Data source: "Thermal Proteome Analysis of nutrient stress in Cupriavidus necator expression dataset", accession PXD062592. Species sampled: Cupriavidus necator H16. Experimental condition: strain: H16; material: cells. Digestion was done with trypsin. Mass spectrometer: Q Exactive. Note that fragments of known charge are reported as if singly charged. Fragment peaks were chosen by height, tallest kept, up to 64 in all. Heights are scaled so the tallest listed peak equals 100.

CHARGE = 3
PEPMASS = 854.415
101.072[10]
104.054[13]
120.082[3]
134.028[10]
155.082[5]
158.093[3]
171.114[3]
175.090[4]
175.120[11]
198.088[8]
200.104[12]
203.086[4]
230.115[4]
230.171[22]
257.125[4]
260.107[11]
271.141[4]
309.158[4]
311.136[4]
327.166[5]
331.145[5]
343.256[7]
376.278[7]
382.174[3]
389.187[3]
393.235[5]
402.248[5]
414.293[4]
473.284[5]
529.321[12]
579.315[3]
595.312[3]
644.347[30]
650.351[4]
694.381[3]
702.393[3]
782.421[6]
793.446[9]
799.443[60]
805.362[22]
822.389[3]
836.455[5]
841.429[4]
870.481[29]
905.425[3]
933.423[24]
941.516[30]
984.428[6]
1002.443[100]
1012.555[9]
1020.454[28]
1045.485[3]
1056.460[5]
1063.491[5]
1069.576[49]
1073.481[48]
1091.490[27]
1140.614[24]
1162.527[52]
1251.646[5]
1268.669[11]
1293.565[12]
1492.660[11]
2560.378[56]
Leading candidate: (+229.16)-LADDC(+57.02)Q(+0.98)SAAMQAGAAAPTQAGGLR
Match probability: 0.98
PTMs: a TMT 6/10/11-plex tag on the N-terminus, carbamidomethylation on C5 and deamidation on Q6 | Calculated mass: 2560.2213 Da | Share of listed intensity explained: 80% | Cleavages seen: 19 of 23 | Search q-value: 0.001 | Protein match: Hypothetical membrane associated protein (H16_A2637, Q0K8F2) | Location: 132-155 | Protein's organism: Cupriavidus necator | Residues the ladder does not order: C5-Q6, T18-Q19, G21-L23
Peak identities: 101.072 imm. Q; 104.054 imm. M; 158.093 y1-NH3; 171.114 int GL; 175.090 int AM-CO; 175.120 y1; 200.104 int QA; 203.086 int AM; 230.115 int TQ; 230.171 whole tag; 257.125 int QAG; 260.107 int MQ; 271.141 int AGAA; 309.158 int PTQ-H2O; 327.166 int PTQ; 331.145 int AMQ; 343.256 b1; 402.248 y4; 414.293 b2; 473.284 y5; 529.321 b3; 644.347 b4; 702.393 y7; 782.421 y8-NH3; 799.443 y8; 870.481 y9; 905.425 a6; 933.423 b6; 941.516 y10; 1002.443 b7-H2O; 1012.555 y11; 1020.454 b7; 1063.491 a8; 1069.576 y12; 1073.481 b8-H2O; 1091.490 b8; 1140.614 y13; 1162.527 b9; 1251.646 y14-NH3; 1268.669 y14; 1293.565 b10; 1492.660 b12